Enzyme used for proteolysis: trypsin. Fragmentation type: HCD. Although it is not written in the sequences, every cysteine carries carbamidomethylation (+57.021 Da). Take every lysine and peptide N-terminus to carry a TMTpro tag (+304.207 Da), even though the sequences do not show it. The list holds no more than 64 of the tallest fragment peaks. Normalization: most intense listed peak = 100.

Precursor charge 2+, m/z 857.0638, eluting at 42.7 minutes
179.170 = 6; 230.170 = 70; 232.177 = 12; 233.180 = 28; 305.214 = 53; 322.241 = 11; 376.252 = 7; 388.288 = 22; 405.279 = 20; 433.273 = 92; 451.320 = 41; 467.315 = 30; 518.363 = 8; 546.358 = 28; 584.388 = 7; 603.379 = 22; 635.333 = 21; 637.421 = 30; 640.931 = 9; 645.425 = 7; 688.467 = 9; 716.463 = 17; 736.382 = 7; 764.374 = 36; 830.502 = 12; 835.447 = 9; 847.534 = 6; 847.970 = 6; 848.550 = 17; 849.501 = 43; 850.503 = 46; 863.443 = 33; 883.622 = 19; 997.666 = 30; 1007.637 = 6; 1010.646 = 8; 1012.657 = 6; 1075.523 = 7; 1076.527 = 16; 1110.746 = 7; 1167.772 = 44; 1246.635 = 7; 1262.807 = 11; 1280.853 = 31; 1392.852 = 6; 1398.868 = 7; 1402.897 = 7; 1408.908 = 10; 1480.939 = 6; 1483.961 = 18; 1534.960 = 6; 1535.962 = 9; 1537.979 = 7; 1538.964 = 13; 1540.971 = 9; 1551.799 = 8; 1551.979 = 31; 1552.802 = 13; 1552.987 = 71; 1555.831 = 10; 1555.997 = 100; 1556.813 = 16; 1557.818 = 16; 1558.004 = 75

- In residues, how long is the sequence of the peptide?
  It contains 7 residues.

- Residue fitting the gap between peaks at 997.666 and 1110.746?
  The interval measures 113.080 and matches leucine or isoleucine (L/I), residue mass 113.084.

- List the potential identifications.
  * QIGINKK	99%

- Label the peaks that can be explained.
  305.214: cleaved tag
405.279: a1
433.273: b1
451.320: y1
518.363: a2
546.358: b2
584.388: y5++
603.379: b3
640.931: y6++
688.467: a4
716.463: b4
830.502: b5
848.550: parent-NH3++
883.622: y2
997.666: y3
1110.746: y4
1167.772: y5
1262.807: b6
1280.853: y6

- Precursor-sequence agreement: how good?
  The deviation from the calculated m/z of 857.0638 is 0.0 ppm.

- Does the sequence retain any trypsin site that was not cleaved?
  Cleavage did not occur after K6; the total is 1.

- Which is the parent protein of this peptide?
  ESF1 homolog (ESF1, Q9H501, Homo sapiens), residues 678 to 684.